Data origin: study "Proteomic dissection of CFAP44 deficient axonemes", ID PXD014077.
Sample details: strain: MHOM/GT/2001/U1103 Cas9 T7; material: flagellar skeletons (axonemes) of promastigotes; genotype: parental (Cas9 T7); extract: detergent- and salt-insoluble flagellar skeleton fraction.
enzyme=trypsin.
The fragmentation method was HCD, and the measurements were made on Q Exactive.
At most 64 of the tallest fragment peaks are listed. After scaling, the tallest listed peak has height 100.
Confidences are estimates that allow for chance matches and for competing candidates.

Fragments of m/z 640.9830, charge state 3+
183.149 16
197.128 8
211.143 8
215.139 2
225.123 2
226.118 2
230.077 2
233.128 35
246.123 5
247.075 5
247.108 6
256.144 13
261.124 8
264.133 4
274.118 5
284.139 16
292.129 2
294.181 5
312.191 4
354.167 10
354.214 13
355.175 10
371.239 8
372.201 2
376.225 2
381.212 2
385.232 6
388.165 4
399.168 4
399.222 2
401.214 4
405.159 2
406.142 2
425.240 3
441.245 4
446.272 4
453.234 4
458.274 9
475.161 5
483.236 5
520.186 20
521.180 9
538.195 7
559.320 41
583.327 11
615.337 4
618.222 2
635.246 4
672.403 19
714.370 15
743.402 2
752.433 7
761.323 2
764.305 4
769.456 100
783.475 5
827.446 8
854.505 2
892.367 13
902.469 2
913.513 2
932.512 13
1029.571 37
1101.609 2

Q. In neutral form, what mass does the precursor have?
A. Neutral mass = 3 × (m/z − 1.00728) = 1919.927 Da.

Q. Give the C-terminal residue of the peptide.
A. That is arginine (R).

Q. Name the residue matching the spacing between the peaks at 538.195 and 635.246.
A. Here the gap is 97.051, a match for proline (P) with its residue mass of 97.053.

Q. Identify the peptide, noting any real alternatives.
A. QYMDPWAPYPLTSPVR
Confidence: 99%

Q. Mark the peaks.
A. 371.239: y3, 458.274: y4, 559.320: y5, 672.403: y6, 769.456: y7, 385.232: y7++, 932.512: y8, 1029.571: y9, 292.129: b2, 538.195: b4, 635.246: b5, 892.367: b7, 354.214: y3-NH3, 441.245: y4-NH3, 752.433: y7-NH3, 376.225: y7-H2O++, 274.118: b2-H2O, 405.159: b3-H2O, 406.142: b3-NH3, 520.186: b4-H2O, 618.222: b5-NH3, 264.133: a2, 183.149: internal PL-CO, 197.128: internal PV, 211.143: internal PL, 215.139: internal LT, 233.128: internal PY-CO, 247.075: internal MD, 256.144: internal PW-CO, 261.124: internal PY, 284.139: internal PW, 294.181: internal PLT-H2O, 312.191: internal PLT, 355.175: internal PWA, 399.168: internal DPW, 399.222: internal PLTS

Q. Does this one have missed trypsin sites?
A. Zero.

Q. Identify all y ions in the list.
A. y3, y4, y5, y6, y7, y8 and y9.